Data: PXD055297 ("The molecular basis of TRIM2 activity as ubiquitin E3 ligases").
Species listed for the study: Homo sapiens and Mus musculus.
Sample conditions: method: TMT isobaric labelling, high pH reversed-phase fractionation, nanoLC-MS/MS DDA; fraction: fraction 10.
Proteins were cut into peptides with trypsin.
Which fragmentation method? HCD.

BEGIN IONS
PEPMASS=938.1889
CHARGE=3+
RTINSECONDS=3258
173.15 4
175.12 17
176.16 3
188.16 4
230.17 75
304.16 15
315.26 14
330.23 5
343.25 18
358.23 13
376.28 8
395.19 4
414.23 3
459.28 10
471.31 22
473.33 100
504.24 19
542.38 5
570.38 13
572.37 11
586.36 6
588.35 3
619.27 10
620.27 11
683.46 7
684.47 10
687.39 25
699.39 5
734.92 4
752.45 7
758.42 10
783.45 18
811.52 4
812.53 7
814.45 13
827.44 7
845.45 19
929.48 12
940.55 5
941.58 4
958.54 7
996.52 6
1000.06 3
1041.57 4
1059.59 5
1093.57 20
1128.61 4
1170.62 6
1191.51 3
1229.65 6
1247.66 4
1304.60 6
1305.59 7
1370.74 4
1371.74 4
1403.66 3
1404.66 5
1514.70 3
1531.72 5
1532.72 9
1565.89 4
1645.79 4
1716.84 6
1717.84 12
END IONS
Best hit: [+229.1629]-QTLDASLTSTPPAEK[+229.1629]PEDPK[+229.1629]
Certainty: 0.99
Modifications: a TMT 6/10/11-plex tag on the N-terminus, a TMT 6/10/11-plex tag on K15 and a TMT 6/10/11-plex tag on K20
Chemical formula: C115[13C]12H209N26[15N]3O41
Theoretical neutral mass: 2811.5474 Da
Explained intensity: 54%
Cleavages seen: 14 of 19
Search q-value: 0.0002
Source protein: Mitochondrial potassium channel ATP-binding subunit (Abcb8, Q9CXJ4)
Location: 692-711
Protein's organism: Mus musculus
Assigned peaks:
230.17  tag ion
330.23  a1
358.23  b1
376.28  y1
395.19  internal PPAE
459.28  b2
473.33  y2
586.36  y6++
588.35  y3
687.39  b4
699.39  y4-H2O
734.92  y9++
752.45  internal PPAEK[+229.1629]
758.42  b5
783.45  y10++
814.45  y5
827.44  b6-H2O
845.45  b6
958.54  b7
1000.06  b15++
1041.57  b8-H2O
1059.59  b8
1128.61  b9-H2O
1170.62  b18++
1229.65  b10-H2O
1247.66  b10
1565.89  y10